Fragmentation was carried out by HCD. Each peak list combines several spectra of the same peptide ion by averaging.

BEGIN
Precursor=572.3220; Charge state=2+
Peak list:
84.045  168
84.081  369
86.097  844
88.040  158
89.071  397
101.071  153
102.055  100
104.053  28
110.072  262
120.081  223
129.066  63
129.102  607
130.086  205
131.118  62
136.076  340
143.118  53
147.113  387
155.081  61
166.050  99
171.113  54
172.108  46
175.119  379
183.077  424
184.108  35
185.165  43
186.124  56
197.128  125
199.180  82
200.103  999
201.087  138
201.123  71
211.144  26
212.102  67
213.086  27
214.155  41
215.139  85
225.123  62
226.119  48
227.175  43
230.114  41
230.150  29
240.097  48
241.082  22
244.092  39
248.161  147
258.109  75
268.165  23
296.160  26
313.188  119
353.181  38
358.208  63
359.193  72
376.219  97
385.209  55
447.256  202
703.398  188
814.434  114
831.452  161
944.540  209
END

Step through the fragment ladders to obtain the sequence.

The neutral mass is 1142.629 Da for the 2+ precursor at m/z 572.3220.

y ions, from the C-terminus, starting at water plus a proton (19.018):
y1 147.113: +128.095 = K
y2 248.161: +101.048 = T
y3 376.219: +128.058 = Q
y4 447.256: +71.037 = A
y6 703.398: +256.142 = a gap that could be K + Q
y7 831.452: +128.054 = Q
y8 944.540: +113.088 = L/I
From: last y ion; to: whole peptide (MH+); difference: 199.10 = a gap that could be A + Q

b ions, from the N-terminus, starting at a proton (1.007):
b2 200.103: +199.096 = a gap that could be A + Q
b3 313.188: +113.085 = L/I

Together the steps give [gap 199.096]LQ[gap 256.142]AQTK, with each open stretch written as its mass. L is written for L/I.

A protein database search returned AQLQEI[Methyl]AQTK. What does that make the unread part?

AQ accounts for the 199.096 gap (calc. 199.096).
EI[Methyl] accounts for the 256.142 gap (calc. 256.142).
The whole peptide comes to 1142.630 Da, against 1142.629 measured.

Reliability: confident
Peak assignments: 84.045 = immonium E-H2O | 84.081 = immonium K-NH3 | 86.097 = immonium L/I | 101.071 = immonium Q | 102.055 = immonium E | 129.102 = y1-H2O | 130.086 = y1-NH3 | 147.113 = y1 | 172.108 = a2 | 183.077 = b2-NH3 | 200.103 = b2 | 212.102 = int. QT-H2O | 230.114 = int. QT | 230.150 = y2-H2O | 240.097 = int. QE-H2O | 248.161 = y2 | 258.109 = int. QE | 296.160 = b3-NH3 | 313.188 = b3 | 358.208 = y3-H2O | 359.193 = y3-NH3 | 376.219 = y3 | 385.209 = int. QEI[Methyl] | 447.256 = y4 | 703.398 = y6 | 814.434 = y7-NH3 | 831.452 = y7 | 944.540 = y8